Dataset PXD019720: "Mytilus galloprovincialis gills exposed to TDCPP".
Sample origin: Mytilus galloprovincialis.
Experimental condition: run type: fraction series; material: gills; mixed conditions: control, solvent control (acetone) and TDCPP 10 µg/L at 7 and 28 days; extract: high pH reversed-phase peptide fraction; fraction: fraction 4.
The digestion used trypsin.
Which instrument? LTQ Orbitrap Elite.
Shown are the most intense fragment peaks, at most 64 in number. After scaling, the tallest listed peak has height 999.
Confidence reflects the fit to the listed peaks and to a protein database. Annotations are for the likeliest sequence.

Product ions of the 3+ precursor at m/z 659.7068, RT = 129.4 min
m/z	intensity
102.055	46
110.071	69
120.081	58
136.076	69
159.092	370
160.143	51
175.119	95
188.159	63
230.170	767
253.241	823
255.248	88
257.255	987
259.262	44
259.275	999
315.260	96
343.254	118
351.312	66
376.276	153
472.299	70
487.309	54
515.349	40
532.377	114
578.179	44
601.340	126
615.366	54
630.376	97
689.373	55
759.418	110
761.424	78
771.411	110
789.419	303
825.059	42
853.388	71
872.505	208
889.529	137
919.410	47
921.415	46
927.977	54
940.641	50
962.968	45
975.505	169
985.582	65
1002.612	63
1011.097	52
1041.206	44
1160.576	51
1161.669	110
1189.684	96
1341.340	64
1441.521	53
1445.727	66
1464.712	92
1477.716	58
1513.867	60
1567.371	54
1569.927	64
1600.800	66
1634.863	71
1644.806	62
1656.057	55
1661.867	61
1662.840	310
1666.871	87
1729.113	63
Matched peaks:
376.276 → y1
532.377 → y2
889.529 → y5
1002.612 → y6
1634.863 → y11
343.254 → b1
472.299 → b2
601.340 → b3
789.419 → b5
975.505 → b6
1445.727 → b10
515.349 → y2-NH3
630.376 → y3-NH3
759.418 → y4-NH3
872.505 → y5-NH3
985.582 → y6-NH3
771.411 → b5-H2O
315.260 → a1
761.424 → a5
102.055 → immonium E
159.092 → immonium W
230.170 → whole tag
Sequence: (+229.16)-IEESTWIIEDRK(+229.16) (near certain, 99%)
Mods: a TMT 6/10/11-plex tag on the N-terminus and a TMT 6/10/11-plex tag on K12; Formula: C83[13C]8H147N19[15N]2O27; Error: +0.1 ppm; Share of listed intensity explained: 38%; Bonds covered: 8 of 11; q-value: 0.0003; Measured neutral mass: 1976.099 Da